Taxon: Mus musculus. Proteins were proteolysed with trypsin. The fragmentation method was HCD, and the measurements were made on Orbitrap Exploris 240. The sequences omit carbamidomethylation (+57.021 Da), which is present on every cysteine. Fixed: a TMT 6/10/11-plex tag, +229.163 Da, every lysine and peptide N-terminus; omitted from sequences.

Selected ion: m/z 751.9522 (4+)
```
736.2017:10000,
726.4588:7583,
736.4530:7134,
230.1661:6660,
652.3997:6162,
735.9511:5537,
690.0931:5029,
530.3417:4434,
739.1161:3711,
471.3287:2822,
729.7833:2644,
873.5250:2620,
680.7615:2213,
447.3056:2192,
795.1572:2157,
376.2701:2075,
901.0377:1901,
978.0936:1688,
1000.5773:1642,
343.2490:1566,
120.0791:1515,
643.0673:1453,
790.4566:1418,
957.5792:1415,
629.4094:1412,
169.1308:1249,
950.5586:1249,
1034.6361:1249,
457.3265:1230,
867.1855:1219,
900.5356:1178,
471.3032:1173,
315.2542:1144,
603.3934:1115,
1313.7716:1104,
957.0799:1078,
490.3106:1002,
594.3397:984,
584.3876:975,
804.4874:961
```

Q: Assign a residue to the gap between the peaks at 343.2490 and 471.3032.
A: Observed 128.0542, residue mass 128.0586, matched to glutamine (Q).

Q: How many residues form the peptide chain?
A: 18 residues long.

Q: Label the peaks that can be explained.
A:
* 376.27 = y(1) +K
* 447.31 = y(2) +A
* 594.34 = y(3) +M[Oxidation]
* 790.46 = y(5) +PV
* 343.25 = b(1) +I
* 471.30 = b(2) +Q
* 584.39 = b(3) +L
* 471.33 = b(4)^2+ +K
* 978.09 = b(11)^2+
* 652.40 = b(11)^3+
* 1034.64 = b(12)^2+ +I
* 690.09 = b(12)^3+
* 739.12 = b(13)^3+ +F
* 804.49 = b(15)^3+ +PV
* 530.34 = y(3)-64
* 629.41 = y(4)-64
* 726.46 = y(5)-64
* 873.53 = y(6)-64
* 315.25 = a(1)
* 735.95 = p-64^4+
* 120.08 = immonium F
* 230.17 = whole tag
* 736.20 = p-64^4+ isotope
* 736.45 = p-64^4+ 2nd isotope

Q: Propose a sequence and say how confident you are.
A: IQLKPTSIEKEIFPVM[Oxidation]AK
Assignment confidence: 0.99

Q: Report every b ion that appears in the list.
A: b1, b2, b3, b4, b11, b12, b13 and b15.

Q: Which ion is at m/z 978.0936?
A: That peak, m/z 978.0936, is b(11)^2+: the first 11 residues (IQLKPTSIEKE), charge 2+.

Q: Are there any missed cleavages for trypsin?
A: The number of missed sites is 1: after K10.

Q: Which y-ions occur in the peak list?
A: y1, y2, y3 and y5.